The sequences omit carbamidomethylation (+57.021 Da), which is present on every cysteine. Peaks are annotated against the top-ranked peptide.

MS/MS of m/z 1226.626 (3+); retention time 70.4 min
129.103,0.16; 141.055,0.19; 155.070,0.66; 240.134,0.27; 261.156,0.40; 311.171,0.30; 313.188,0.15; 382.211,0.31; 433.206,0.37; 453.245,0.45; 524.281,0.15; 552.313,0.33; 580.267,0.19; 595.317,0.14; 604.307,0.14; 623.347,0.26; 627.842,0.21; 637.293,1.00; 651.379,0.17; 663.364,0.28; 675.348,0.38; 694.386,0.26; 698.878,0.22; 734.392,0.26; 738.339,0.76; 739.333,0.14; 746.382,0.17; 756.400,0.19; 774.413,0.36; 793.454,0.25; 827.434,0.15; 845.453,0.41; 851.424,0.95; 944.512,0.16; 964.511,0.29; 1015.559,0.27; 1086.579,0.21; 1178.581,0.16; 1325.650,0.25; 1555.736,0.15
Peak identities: 129.103: y1-H2O+, 240.134: int(AAP), 261.156: y2+, 311.171: int(AAPA), 313.188: int(AAAV), 382.211: int(PAAAA), 433.206: y4+, 453.245: int(PAAAAA), 580.267: y5+, 604.307: b7+, 637.293: y6+, 675.348: b8+, 738.339: y7+, 756.400: b9-H2O+, 774.413: b9+, 827.434: b10-H2O+, 845.453: b10+, 851.424: y8+, 944.512: b11+, 964.511: y9+, 1015.559: b12+, 1086.579: b13+, 1325.650: y12+, 1555.736: y14+
Top hit: FGVSAAAAVAVAAPAAAAAVVEEQTEFDVILTGFGDNK
Probability correct: 0.90
Mods: none; Calculated mass: 3676.8625 Da; Intensity explained: 68%; Bond coverage: 16 of 37; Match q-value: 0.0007; Residues the ladder does not order: F1-A7, P14-Q24, T25-E26, F27-V29, G35-D36, N37-K38

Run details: The sample was taken from Methylomonas sp. The protease used was trypsin. Spectra were acquired by HCD fragmentation; the instrument was Q Exactive Plus.